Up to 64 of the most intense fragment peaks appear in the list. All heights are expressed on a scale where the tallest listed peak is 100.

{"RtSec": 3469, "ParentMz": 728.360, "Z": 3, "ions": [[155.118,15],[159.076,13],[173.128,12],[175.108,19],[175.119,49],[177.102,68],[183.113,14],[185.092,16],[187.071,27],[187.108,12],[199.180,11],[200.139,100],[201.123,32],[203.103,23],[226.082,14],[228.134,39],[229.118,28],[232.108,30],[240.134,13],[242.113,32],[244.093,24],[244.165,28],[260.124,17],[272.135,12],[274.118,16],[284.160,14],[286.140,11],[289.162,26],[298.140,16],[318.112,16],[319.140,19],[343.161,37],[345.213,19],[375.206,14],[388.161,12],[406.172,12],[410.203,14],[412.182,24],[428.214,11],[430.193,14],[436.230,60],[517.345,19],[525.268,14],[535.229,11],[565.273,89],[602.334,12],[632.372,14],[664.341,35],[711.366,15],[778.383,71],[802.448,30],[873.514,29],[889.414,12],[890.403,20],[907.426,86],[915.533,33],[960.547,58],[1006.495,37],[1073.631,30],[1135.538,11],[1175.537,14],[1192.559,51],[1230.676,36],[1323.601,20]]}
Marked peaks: 159.076 (TG internal), 173.128 (IS-CO internal), 175.108 (a2), 175.119 (y1), 183.113 (IS-H2O internal), 185.092 (b2-H2O), 187.071 (GE internal), 187.108 (SV internal), 201.123 (IS internal), 203.103 (b2), 226.082 (EN-H2O internal), 229.118 (EV internal), 242.113 (b3-H2O), 244.093 (EN internal), 260.124 (b3), 272.135 (y2-NH3), 286.140 (GEV internal), 289.162 (y2), 318.112 (MGE internal), 343.161 (VEN internal), 436.230 (y3), 565.273 (y4), 664.341 (y5), 778.383 (y6), 889.414 (y7-H2O), 890.403 (y7-NH3), 907.426 (y7), 1006.495 (y8), 1135.538 (y9), 1175.537 (y10-NH3), 1192.559 (y10), 1323.601 (y11)
Possible identities: {"TTGISVSTLMGEVENVEFNR": "99%"}
PTMs: none; Explained intensity: 54%; Cleavages seen: 13 of 19; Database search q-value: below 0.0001; Observed mass: 2182.058 Da

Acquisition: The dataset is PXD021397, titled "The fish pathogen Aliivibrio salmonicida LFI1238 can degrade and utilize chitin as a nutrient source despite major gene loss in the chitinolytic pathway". The sample comes from Aliivibrio salmonicida LFI1238. Recorded for this sample: strain: LFI1238; medium: minimal medium with 1% beta-chitin as sole carbon source; time: mid-exponential phase. Protease for the digest: trypsin. Peptides were fragmented with HCD and the spectra were recorded on Q Exactive.